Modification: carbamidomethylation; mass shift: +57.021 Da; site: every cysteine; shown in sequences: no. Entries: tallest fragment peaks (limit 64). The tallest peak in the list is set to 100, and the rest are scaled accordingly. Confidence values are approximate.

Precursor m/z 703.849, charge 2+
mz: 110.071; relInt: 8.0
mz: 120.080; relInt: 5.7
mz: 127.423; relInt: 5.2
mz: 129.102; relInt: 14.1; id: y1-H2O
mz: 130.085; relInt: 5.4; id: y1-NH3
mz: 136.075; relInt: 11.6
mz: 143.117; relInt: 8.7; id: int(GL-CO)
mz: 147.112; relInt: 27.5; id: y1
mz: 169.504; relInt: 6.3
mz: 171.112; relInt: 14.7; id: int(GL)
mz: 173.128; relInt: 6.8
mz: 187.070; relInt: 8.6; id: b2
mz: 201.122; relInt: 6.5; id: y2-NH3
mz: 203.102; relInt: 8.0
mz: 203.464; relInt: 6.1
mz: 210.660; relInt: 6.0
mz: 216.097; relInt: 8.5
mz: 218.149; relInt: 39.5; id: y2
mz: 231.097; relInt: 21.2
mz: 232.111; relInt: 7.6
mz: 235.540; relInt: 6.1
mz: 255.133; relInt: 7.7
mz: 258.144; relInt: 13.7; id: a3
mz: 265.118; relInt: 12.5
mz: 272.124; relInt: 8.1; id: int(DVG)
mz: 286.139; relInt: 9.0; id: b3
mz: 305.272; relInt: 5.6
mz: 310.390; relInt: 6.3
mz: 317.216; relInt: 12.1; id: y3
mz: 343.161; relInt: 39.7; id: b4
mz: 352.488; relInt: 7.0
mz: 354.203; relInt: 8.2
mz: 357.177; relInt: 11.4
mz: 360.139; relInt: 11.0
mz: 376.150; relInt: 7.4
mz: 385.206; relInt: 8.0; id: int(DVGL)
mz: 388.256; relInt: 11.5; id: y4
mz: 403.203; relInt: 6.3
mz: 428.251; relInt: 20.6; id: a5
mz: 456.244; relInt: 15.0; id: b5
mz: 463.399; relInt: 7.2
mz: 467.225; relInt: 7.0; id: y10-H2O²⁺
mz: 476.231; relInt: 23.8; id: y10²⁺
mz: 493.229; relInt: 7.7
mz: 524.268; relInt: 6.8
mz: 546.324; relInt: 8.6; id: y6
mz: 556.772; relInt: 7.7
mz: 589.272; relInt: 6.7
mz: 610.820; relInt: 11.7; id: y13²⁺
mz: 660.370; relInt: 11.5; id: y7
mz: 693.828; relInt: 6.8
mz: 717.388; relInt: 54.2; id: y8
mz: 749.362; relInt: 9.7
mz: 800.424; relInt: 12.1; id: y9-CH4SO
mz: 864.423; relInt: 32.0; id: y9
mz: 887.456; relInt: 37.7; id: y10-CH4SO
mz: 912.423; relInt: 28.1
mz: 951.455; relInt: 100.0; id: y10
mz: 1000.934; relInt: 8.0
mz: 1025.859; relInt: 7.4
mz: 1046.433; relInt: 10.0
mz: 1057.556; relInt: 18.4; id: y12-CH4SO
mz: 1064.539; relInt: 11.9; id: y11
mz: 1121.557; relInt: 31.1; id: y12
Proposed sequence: ADVGLSM(+15.99)GNGTAVAK
Match confidence: confident
Formula: C57H99N17O22S | Calculated monoisotopic mass: 1405.6871 Da | Intensity explained: 68% | Source protein: Haloacid dehalogenase (CUB97_09210, A0A2M8MBE9) | Location: 475-489 | Neutral mass: 1405.683 Da | Residues whose order the peaks leave open: A1-D2, G10-T11

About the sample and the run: Taxon: Prevotella intermedia ATCC 25611 = DSM 20706. Experimental condition: strain: ATCC 25611. Digested with trypsin. Data were collected on Orbitrap Fusion Lumos.